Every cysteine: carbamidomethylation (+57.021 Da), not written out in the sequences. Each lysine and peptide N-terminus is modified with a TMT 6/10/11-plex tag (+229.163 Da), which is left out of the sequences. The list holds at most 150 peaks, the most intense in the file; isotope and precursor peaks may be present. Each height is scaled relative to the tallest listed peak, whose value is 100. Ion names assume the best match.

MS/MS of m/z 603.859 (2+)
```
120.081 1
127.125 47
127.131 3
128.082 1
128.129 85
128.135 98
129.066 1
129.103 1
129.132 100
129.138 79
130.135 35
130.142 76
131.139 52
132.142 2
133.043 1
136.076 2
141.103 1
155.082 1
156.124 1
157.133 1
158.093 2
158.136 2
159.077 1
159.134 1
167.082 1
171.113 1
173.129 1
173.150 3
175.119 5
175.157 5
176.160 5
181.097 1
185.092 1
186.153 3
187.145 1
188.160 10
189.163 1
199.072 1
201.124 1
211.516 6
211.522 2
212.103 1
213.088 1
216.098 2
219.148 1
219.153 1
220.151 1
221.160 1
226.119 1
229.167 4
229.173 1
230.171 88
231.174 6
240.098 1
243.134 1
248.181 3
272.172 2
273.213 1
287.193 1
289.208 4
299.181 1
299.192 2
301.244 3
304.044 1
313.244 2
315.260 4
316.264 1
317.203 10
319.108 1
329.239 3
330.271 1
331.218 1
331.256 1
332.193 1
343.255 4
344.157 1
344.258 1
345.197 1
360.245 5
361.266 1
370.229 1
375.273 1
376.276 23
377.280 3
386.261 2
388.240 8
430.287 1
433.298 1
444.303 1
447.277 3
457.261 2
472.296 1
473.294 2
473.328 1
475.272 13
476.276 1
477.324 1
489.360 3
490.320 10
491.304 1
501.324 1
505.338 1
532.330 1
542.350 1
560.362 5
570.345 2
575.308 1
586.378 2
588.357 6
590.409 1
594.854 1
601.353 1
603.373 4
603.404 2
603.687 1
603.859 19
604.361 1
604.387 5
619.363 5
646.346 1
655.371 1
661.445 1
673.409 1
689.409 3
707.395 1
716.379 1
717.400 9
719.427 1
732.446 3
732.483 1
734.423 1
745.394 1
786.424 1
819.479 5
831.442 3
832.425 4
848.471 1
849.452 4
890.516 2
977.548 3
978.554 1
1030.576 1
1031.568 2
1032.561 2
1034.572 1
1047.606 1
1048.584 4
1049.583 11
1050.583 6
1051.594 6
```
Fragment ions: 129.13 reporter; 128.14 reporter; 230.17 whole tag; 128.13 reporter; 129.14 reporter; 130.14 reporter; 131.14 reporter; 127.13 reporter; 130.14 reporter; 376.28 y1; 603.86 precursor 2+; 475.27 b3; 317.20 b1; 490.32 y2; 717.40 b5; 388.24 b2; 588.36 b4; 231.17 whole tag isotope; 619.36 y3; 360.25 a2; 560.36 a4; 819.48 y5; 289.21 a1; 831.44 b6; 447.28 a3; 732.45 y4; 127.13 reporter; 377.28 y1 isotope; 689.41 a5; 457.26 b3-H2O; 890.52 y6; 132.14 reporter isotope; 473.29 y2-NH3; 570.35 b4-H2O; 601.35 y3-H2O; 370.23 b2-H2O; 604.36 precursor 2+ isotope; 594.85 precursor-H2O 2+; 476.28 b3 isotope
Likeliest peptide: SASLENK
Probability correct: 0.99
Elemental formula: C46[13C]8H93N11[15N]2O17; Calculated monoisotopic mass: 1205.7021 Da; Bonds covered: 6 of 6; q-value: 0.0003; Precursor neutral mass: 1205.703 Da

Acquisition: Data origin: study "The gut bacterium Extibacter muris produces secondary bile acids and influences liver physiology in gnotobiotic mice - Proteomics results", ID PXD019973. Source organism: Mus musculus. Experimental condition: material: liver. Cleavage enzyme: trypsin. Recorded on Q Exactive HF.